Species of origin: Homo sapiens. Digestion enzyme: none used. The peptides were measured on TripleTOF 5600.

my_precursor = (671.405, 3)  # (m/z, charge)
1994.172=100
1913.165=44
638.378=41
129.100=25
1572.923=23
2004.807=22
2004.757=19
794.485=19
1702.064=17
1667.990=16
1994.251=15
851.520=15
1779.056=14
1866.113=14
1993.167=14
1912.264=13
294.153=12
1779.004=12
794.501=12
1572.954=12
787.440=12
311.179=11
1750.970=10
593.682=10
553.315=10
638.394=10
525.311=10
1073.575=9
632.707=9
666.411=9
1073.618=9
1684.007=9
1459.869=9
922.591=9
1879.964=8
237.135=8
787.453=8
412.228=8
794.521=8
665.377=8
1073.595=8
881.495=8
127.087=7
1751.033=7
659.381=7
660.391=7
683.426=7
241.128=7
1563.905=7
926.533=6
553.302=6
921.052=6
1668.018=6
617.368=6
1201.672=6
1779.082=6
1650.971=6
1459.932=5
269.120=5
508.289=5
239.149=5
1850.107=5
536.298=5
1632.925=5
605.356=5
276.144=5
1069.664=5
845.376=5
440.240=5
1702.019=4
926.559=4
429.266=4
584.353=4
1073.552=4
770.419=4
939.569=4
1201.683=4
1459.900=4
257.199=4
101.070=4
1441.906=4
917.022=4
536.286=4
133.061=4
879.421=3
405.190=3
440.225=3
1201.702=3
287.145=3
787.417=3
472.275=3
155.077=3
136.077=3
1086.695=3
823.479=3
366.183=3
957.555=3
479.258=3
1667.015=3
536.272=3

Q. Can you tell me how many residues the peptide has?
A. 17 residues.

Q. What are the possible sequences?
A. GPRELLKKFRQARSQVV (secure, 99%)

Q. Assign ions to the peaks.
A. 101.070 [immonium Q], 127.087 [a2], 155.077 [b2], 294.153 [b3-NH3], 311.179 [b3], 412.228 [a4], 440.225 [b4], 472.275 [y8++], 525.311 [a5], 536.286 [b5-NH3], 553.315 [b5], 638.394 [a6], 659.381 [y6], 665.377 [prec-H2O+++], 666.411 [b6], 770.419 [y7-NH3], 787.440 [y7], 794.485 [b7], 851.520 [y14++], 921.052 [y15-NH3++], 922.591 [b8], 926.533 [y8-NH3], 939.569 [b16-NH3++], 1069.664 [b9], 1073.595 [y9-NH3], 1201.683 [y10-NH3], 1441.906 [y12-H2O], 1459.900 [y12], 1563.905 [b13-NH3], 1572.954 [y13], 1650.971 [b14-NH3], 1667.990 [b14], 1684.007 [y14-H2O], 1702.019 [y14], 1779.004 [b15-NH3]

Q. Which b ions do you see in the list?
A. b2, b3, b4, b5, b6, b7, b8, b9 and b14.